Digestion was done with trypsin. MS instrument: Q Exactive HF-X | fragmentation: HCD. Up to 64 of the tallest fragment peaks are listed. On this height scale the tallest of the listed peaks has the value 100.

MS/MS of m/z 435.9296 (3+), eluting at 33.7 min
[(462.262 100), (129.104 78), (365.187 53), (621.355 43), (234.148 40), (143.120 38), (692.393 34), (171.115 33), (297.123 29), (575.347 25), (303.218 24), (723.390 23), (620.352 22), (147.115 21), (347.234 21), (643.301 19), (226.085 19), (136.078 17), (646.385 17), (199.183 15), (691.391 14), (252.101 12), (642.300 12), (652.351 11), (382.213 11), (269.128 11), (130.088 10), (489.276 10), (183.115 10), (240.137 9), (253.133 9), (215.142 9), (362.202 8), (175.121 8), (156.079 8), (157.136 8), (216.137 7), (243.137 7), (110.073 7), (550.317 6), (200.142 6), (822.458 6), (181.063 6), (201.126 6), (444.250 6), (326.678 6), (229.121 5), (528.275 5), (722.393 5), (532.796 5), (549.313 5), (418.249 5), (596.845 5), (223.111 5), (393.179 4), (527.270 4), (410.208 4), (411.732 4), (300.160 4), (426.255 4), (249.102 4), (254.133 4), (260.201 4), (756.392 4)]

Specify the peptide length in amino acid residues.
It contains 11 residues.

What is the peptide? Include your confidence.
LKELVAYADKR (prob. 0.99)

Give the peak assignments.
175.12 y1; 303.22 y2; 418.25 y3; 652.35 y5; 326.68 y5++; 723.39 y6; 362.20 y6++; 822.46 y7; 411.73 y7++; 532.80 y9++; 596.85 y10++; 234.15 b4-NH3++; 136.08 Imm-Y

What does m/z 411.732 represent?
The peak at m/z 411.732 belongs to y7++, i.e. the last 7 residues (VAYADKR), charge 2+.

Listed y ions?
y1, y2, y3, y5, y6, y7, y9 and y10.

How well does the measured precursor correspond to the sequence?
Theory gives m/z 435.9224; the error is then +16.6 ppm.

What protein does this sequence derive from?
PF03932 family protein CutC (cutC, A0AAW9JT84, Carnobacterium maltaromaticum), residues 168 to 178.